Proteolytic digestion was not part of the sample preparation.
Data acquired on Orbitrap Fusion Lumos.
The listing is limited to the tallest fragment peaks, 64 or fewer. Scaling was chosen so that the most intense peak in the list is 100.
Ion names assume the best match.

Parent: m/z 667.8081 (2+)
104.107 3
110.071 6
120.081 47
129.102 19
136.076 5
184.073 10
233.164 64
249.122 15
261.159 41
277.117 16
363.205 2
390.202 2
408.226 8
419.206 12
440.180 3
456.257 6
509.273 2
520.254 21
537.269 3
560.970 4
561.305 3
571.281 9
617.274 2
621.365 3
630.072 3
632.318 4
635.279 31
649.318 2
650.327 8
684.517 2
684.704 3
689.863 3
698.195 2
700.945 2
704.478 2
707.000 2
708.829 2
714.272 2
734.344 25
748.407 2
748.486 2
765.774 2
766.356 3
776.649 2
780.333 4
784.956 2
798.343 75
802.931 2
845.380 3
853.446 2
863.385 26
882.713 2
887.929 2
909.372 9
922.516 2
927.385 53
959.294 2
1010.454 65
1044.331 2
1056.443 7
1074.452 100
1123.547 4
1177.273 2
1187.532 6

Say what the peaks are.
120.081 [imm. F]; 136.076 [imm. Y]; 233.164 [a2+]; 249.122 [int. FE-CO]; 261.159 [b2+]; 277.117 [int. FE]; 390.202 [int. LFE]; 408.226 [b3+]; 419.206 [y3+]; 440.180 [int. FEY]; 456.257 [y4-CH4SO+]; 509.273 [a4+]; 520.254 [y4+]; 537.269 [b4+]; 571.281 [y5-CH4SO+]; 617.274 [y5-H2O+]; 635.279 [y5+]; 734.344 [y6-CH4SO+]; 780.333 [y6-H2O+]; 798.343 [y6+]; 863.385 [y7-CH4SO+]; 909.372 [y7-H2O+]; 927.385 [y7+]; 1010.454 [y8-CH4SO+]; 1056.443 [y8-H2O+]; 1074.452 [y8+]; 1187.532 [y9+]

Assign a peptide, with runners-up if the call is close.
FLFEYDTPRM(ox)
Estimated confidence: 0.99
Not ruled out: none close

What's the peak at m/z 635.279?
At m/z 635.279: y5+, corresponding to the last 5 residues (DTPRM), charge 1+.

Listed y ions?
y3, y4, y5, y6, y7, y8 and y9.

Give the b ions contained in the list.
b2, b3 and b4.

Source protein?
P2X purinoceptor 1 (P2RX1, P51575, Homo sapiens), residues 12 to 21.